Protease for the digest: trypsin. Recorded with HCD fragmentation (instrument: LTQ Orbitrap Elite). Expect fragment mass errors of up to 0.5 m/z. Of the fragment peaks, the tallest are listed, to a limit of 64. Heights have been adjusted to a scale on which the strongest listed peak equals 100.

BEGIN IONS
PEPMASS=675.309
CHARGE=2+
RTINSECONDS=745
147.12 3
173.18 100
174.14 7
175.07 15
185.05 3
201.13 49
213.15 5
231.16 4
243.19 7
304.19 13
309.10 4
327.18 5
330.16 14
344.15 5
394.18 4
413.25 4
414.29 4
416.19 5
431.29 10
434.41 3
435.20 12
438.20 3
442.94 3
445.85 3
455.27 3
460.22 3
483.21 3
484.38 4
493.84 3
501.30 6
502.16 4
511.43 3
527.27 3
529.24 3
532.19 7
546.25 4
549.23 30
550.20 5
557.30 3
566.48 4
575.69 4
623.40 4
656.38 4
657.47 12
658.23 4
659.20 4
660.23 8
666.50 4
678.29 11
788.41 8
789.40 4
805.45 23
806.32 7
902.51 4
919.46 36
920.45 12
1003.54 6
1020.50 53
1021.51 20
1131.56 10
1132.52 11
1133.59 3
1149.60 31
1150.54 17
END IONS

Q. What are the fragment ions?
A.
173.18,a2
1020.50,y8
201.13,b2
919.46,y7
1149.60,y9
549.23,y4
805.45,y6
1021.51,y8+i
1150.54,y9+i
175.07,y1
330.16,b3
304.19,y2
435.20,y3
920.45,y7+i
1132.52,y9-NH3
431.29,b4
1131.56,y9-H2O
788.41,y6-NH3
660.23,y5-NH3
532.19,y4-NH3
806.32,y6+i
1003.54,y8-NH3
550.20,y4+i
789.40,y6-NH3+i
656.38,b6-NH3
666.50,precursor-H2O²⁺
413.25,b4-H2O
1133.59,y9-NH3+i
460.22,y7²⁺
527.27,b5-H2O

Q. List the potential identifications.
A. SLETNQQNMER - secure

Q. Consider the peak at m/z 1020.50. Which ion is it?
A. It is y8 at m/z 1020.50: the last 8 residues (TNQQNMER), charge 1+.

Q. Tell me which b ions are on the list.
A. b2, b3 and b4.

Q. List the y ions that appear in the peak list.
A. y1, y2, y3, y4, y6, y7, y8 and y9.